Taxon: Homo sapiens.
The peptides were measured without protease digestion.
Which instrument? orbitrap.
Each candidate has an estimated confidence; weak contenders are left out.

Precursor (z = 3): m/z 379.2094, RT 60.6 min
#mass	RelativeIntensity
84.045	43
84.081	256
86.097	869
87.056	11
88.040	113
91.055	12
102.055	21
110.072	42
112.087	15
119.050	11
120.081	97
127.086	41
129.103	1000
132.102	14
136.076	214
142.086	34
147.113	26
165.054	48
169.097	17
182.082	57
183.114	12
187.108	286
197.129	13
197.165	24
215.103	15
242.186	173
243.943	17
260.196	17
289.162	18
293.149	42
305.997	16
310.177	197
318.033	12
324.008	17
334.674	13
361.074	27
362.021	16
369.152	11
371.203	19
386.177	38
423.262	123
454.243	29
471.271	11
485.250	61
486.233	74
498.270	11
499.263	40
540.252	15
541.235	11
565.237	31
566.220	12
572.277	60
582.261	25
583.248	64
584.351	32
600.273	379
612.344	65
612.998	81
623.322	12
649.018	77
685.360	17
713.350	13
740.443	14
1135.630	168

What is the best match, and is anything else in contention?
DVRDNILKY
How sure: confident, 99%

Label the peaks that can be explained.
immonium L/I	86.097
b5+	600.273
a2+	187.108
immonium K-NH3	84.081
immonium Y	136.076
y2+	310.177
LK internal	242.186
y3+	423.262
a1+	88.040
b4+	486.233
b5-NH3+	583.248
VRDN internal	485.250
a5+	572.277
y1+	182.082
y2-NH3+	293.149
RDNI internal	499.263
RDN internal	386.177
b5-H2O+	582.261
b3+	371.203
a6+	685.360
b2+	215.103
immonium R-NH3	112.087
b6+	713.350
immonium N	87.056